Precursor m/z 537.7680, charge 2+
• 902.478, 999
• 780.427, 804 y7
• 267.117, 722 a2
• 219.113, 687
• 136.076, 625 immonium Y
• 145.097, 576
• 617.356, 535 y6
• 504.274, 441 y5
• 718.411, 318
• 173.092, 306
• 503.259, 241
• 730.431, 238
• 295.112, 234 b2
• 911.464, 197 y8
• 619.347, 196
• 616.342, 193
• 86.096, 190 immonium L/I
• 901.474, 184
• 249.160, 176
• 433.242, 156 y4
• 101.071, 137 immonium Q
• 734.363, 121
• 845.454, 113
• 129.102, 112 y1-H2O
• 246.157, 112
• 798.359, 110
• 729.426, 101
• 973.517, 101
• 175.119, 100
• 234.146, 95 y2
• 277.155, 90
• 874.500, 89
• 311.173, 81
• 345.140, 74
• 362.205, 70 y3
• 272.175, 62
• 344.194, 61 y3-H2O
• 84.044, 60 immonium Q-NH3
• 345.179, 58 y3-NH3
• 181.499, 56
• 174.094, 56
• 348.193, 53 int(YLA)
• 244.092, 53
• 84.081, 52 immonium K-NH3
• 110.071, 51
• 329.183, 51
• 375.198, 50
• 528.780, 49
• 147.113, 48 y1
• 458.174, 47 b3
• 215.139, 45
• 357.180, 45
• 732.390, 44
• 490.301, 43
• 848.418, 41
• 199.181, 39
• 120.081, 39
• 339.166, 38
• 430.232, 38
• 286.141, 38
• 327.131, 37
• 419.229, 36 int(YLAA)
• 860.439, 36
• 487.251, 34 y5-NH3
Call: YMYLAAQSK (confidence 0.99)
Modified residues: none
Error: -0.1 ppm
Backbone bonds with an ion: 8 of 8
Protein: DNA topoisomerase I (TGME49_234360, S8F040)
Residues: 472-480
Organism: Toxoplasma gondii
Observed mass: 1073.521 Da
Probably co-isolated: TAGDLIQEAR/2 at m/z 537.28, with b2 173.092, y1 175.119, y2 246.157, b4 345.140, y3 375.198, y4 503.259, y5 616.342, y6 729.426, y8 901.474

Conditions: Taxon: Toxoplasma gondii ME49. Recorded for this sample: strain: ME49; extract: in-gel tryptic digest. Protease: trypsin. The mass spectrometer was Orbitrap Eclipse.